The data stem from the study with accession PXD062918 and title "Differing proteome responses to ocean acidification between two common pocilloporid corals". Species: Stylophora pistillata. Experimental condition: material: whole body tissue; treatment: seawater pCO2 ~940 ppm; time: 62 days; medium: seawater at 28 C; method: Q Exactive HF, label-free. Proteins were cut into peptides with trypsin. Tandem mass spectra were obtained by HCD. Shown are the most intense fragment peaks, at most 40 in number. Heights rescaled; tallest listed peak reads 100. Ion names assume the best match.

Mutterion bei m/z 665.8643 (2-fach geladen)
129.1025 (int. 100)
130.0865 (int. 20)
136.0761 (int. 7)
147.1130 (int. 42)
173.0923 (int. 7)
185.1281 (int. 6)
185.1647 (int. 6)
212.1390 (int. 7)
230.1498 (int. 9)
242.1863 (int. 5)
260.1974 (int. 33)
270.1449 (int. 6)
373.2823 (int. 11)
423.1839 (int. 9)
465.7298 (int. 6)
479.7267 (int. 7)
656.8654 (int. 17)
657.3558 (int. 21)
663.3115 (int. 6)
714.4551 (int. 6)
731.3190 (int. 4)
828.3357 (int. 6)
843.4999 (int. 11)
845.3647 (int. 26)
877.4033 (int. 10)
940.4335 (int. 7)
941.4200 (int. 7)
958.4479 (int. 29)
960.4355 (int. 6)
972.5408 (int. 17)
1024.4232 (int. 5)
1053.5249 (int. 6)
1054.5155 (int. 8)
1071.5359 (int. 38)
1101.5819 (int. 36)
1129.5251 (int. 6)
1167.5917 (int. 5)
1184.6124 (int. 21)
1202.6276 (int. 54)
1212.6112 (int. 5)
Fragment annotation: 147.1130 y1 +K; 260.1974 y2 +I; 373.2823 y3 +L; 714.4551 y6 +NNL; 843.4999 y7 +E; 972.5408 y8 +E; 1101.5819 y9 +E; 1202.6276 y10 +T; 230.1498 b2 +KT; 731.3190 b6; 845.3647 b7 +N; 423.1839 b7++; 958.4479 b8 +L; 479.7267 b8++; 1071.5359 b9 +L; 1184.6124 b10 +I; 129.1025 y1-H2O; 130.0865 y1-NH3; 242.1863 y2-H2O; 212.1390 b2-H2O; 828.3357 b7-NH3; 940.4335 b8-H2O; 941.4200 b8-NH3; 1053.5249 b9-H2O; 1054.5155 b9-NH3; 1167.5917 b10-NH3; 656.8654 precursor-H2O++; 657.3558 precursor-NH3++
Peptide candidates:
1. KTEEENNLLIK [0.99]
Mods: none | Formula: C57H99N15O21 | Calculated mass: 1329.7140 Da | Precursor mass error: +0.0 ppm | Share of listed intensity explained: 88% | Bonds covered: 10 of 10 | Protein: Reticulocyte-binding protein 2-like a (AWC38_SpisGene16895, A0A2B4RPI5) | Residues: 239-249 | Observed mass: 1329.714 Da | Residues whose order the peaks leave open: none